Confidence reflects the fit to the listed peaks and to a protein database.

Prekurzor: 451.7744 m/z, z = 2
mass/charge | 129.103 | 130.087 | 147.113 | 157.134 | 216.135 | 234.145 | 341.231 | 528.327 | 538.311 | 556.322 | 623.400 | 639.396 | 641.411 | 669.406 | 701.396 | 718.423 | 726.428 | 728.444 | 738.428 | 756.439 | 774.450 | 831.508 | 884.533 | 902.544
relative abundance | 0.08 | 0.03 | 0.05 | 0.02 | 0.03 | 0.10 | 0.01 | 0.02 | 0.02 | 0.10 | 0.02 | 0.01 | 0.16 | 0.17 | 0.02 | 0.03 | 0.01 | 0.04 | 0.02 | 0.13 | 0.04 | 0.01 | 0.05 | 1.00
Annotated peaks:
y1+ +K 147.113
y2+ +S 234.145
y6+ 718.423
y7+ +I 831.508
b3+ +AIR 341.231
b5+ +QS 556.322
b6+ +I 669.406
b7+ +S 756.439
y1-H2O+ 129.103
y1-NH3+ 130.087
y2-H2O+ 216.135
y6-NH3+ 701.396
b5-H2O+ 538.311
b7-H2O+ 738.428
a2+ 157.134
a5+ 528.327
a6+ 641.411
a7+ 728.444
p+ 902.544
Sequence: AIRQSISK
Match confidence: 0.99
Molecular formula: C38H71N13O12
Intensity explained: 94%
Cleavages seen: 6 of 7
Taxon: Homo sapiens
Residues the ladder does not order: Q4-S5

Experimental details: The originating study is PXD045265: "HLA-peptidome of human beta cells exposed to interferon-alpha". The biological material was derived from Homo sapiens. Sample details: strain: ECN90 beta-cell line; material: pancreatic beta cells; treatment: interferon-alpha; fraction: odd HPLC fractions pool. Which protease was used? None; the peptides were measured undigested. Acquisition instrument: Q Exactive HF.